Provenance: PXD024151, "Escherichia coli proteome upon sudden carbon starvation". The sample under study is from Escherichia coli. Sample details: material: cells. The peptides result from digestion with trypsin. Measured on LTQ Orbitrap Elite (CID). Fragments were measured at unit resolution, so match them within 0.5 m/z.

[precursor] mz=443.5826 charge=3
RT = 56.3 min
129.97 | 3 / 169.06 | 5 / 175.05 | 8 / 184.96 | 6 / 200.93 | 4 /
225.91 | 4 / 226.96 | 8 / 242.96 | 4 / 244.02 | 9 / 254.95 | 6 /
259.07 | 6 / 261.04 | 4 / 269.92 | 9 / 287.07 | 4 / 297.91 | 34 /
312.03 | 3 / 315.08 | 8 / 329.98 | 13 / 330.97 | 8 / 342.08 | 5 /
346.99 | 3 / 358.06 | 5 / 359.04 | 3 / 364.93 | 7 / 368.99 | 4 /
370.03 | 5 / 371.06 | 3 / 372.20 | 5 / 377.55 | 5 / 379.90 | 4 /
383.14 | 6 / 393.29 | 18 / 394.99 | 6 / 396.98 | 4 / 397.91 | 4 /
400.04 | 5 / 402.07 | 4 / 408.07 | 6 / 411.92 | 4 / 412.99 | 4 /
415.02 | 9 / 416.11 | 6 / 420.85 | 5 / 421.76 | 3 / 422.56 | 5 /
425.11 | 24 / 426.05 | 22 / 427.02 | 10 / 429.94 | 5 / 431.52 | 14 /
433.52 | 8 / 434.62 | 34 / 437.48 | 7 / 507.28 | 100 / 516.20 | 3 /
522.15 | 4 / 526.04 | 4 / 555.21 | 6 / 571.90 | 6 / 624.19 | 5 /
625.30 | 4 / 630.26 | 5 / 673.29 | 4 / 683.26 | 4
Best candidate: EGEPMGVIIQKK [confident]
Modified residues: none; Explained intensity: 21%; Bond coverage: 2 of 11; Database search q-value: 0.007; Protein's organism: Escherichia coli; Measured neutral mass: 1327.726 Da; Residues the ladder does not order: E1-E3, P4-M5, G6-K12
Annotation: [(393.29, "y7^2+"), (507.28, "y9^2+")]